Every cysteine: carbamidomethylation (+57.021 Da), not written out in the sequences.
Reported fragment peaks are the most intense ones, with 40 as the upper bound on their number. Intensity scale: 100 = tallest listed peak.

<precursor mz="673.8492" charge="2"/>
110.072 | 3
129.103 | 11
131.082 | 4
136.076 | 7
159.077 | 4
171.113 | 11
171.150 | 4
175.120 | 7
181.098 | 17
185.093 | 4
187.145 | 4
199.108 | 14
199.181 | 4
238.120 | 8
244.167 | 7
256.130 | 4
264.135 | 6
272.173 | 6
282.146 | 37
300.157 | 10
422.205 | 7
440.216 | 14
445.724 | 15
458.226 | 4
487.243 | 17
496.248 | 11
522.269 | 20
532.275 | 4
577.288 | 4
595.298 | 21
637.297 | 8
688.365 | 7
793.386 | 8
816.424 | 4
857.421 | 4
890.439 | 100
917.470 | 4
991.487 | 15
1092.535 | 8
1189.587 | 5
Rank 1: LTNTTQGVLEDR 90%
Modified residues: none
Molecular formula: C55H95N17O22
Calculated monoisotopic mass: 1345.6838 Da
Mass error: +0.1 ppm
Matched intensity: 7%
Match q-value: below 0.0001
Neutral mass: 1345.684 Da
Peaks accounted for: [(175.120, "y1"), (688.365, "y6"), (816.424, "y7"), (917.470, "y8"), (187.145, "a2"), (532.275, "y4")]
Further peaks fit a co-eluting peptide: GTPTTPGVDSPYR (2+), giving b2 159.077, b3 256.130, b5 458.226, y4 522.269, y5 637.297, y7 793.386, y8 890.439, y9 991.487, y10 1092.535, y11 1189.587

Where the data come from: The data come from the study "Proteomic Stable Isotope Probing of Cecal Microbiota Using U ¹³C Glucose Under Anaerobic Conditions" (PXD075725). Recorded for this sample: organism: mouse cecal microbiota; treatment: 100% U-13C glucose labelling; medium: deoxygenated M9 medium with 0.3 g/L sodium thioglycolate; setting: anaerobic incubation. Proteins were proteolysed with trypsin. The instrument in this experiment was Orbitrap Fusion Lumos; ions were fragmented by HCD.